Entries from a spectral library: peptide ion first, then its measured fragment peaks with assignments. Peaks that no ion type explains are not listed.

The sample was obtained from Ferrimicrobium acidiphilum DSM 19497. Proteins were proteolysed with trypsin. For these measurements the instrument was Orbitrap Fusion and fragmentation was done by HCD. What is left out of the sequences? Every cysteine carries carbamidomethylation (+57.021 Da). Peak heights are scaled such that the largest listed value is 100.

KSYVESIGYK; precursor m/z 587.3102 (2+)
129.1012 50 = y1-H2O
130.0856 5 = y1-NH3
136.0747 13 = immonium Y
147.1116 12 = y1
198.1233 6 = b2-H2O
199.1068 3 = b2-NH3
216.1337 6 = b2
310.1747 6 = y2
367.1957 16 = y3
480.2821 5 = y4
567.3140 15 = y5
578.3091 11 = p-H2O++
578.7998 32 = p-NH3++
678.3408 5 = y6-H2O
696.3564 22 = y6
795.4248 24 = y7
864.4426 9 = b8
958.4893 50 = y8
1027.5116 15 = b9
1045.5220 100 = y9
ID confidence: almost certain